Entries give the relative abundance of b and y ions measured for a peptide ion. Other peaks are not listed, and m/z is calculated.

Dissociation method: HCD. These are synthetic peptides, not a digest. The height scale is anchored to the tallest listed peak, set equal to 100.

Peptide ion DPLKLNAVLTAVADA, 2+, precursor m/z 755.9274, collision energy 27
205.082	26	y2
213.087	9	b2
276.119	27	y3
375.187	17	y4
426.253	16	b8(2+)
446.225	17	y5
454.266	19	b4
482.795	30	b9(2+)
533.319	100	b10(2+)
547.272	12	y6
567.350	10	b5
568.837	76	b11(2+)
618.372	56	b12(2+)
653.890	14	b13(2+)
660.356	14	y7
752.430	19	b7
851.499	62	b8
964.583	53	b9
1065.630	37	b10
1136.667	71	b11
1235.736	21	b12

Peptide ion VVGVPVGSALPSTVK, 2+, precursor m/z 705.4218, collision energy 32
147.113	2	y1
199.144	31	b2
246.181	1	y2
256.166	75	b3
347.229	1	y3
355.234	10	b4
452.287	1	b5
528.308	24	y11(2+)
531.314	34	y5
644.398	5	y6
715.435	4	y7
802.467	4	y8
859.488	29	y9
958.557	8	y10
1055.609	100	y11
1211.699	8	y13

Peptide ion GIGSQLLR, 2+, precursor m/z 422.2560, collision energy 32
171.113	13	b2
175.119	11	y1
228.134	2	b3
265.176	1	y4(2+)
288.203	5	y2
308.692	1	y5(2+)
315.166	1	b4
401.287	8	y3
529.346	8	y4
616.378	9	y5
673.399	100	y6

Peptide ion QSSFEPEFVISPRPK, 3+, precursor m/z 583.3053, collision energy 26
147.113	1	y1
216.098	6	b2
244.166	2	y2
249.163	2	y4(2+)
292.679	5	y5(2+)
303.130	1	b3
349.221	9	y6(2+)
398.756	6	y7(2+)
400.267	1	y3
450.198	1	b4
472.290	8	y8(2+)
497.319	24	y4
536.811	1	y9(2+)
579.241	5	b5
584.352	48	y5
585.338	100	y10(2+)
649.859	24	y11(2+)
676.294	1	b6
697.436	51	y6
723.393	10	y12(2+)
766.909	15	y13(2+)
796.504	12	y7
801.402	1	b14(2+)
805.336	8	b7
810.425	5	y14(2+)
943.572	8	y8
952.405	7	b8
1051.473	3	b9
1072.615	1	y9
1169.668	3	y10

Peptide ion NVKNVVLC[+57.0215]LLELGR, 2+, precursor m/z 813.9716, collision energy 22
175.119	5	y1
214.119	20	b2
232.140	12	y2
342.214	19	b3
345.224	16	y3
456.257	19	b4
474.267	19	y4
555.325	38	b5
587.351	10	y5
654.393	22	b6
700.435	8	y6
707.416	100	y12(2+)
756.950	10	y13(2+)
767.477	20	b7
860.466	31	y7
927.508	3	b8
973.550	37	y8
1040.592	5	b9
1072.618	48	y9
1153.676	9	b10
1171.687	17	y10
1282.719	8	b11
1285.730	49	y11
1395.803	6	b12
1413.825	9	y12
1452.824	3	b13

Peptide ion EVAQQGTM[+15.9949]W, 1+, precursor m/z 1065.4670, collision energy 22
229.118	2	b2
300.155	1	b3
352.133	15	y2
428.214	10	b4
453.180	13	y3
510.202	23	y4
556.273	56	b5
613.294	18	b6
638.260	100	y5
714.342	37	b7
766.319	65	y6
837.356	73	y7
861.377	71	b8
936.424	1	y8